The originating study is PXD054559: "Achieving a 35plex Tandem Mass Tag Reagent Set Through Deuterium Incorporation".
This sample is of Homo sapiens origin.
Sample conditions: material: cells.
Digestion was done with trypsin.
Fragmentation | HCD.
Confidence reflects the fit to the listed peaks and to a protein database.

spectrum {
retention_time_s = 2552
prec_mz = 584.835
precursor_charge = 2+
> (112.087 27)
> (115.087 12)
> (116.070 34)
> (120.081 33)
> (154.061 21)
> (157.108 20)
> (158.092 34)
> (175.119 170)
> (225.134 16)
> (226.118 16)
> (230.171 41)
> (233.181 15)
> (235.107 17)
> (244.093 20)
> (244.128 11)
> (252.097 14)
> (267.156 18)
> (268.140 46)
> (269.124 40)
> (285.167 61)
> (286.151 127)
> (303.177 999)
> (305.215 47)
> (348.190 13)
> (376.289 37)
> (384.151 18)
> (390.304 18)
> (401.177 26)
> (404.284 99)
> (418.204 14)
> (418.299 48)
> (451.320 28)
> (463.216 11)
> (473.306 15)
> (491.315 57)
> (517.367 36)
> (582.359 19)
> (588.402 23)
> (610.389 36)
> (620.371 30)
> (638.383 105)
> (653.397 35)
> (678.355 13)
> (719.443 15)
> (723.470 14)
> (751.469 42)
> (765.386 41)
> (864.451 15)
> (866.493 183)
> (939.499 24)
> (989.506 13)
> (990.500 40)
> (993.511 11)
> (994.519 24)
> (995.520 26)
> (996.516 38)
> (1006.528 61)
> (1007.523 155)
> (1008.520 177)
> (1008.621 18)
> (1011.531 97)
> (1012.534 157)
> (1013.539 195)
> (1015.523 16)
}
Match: [TMTpro]-VSFIDQR
Certainty: 85%
Also possible: [TMTpro]-VSFLDQR (10%)
These differ only by I and L, which have the same mass.
Measured neutral mass: 1167.655 Da
Peak labels (best match):
* 112.09 = R-NH3 immonium
* 120.08 = F immonium
* 157.11 = y1-H2O
* 158.09 = y1-NH3
* 175.12 = y1
* 235.11 = SF internal
* 244.09 = DQ internal
* 285.17 = y2-H2O
* 286.15 = y2-NH3
* 303.18 = y2
* 305.22 = whole tag
* 348.19 = SFI internal
* 376.29 = a1
* 401.18 = y3-NH3
* 404.28 = b1
* 418.20 = y3
* 463.22 = SFID internal
* 473.31 = b2-H2O
* 491.32 = b2
* 610.39 = a3
* 620.37 = b3-H2O
* 638.38 = b3
* 678.36 = y5
* 723.47 = a4
* 751.47 = b4
* 765.39 = y6
* 866.49 = b5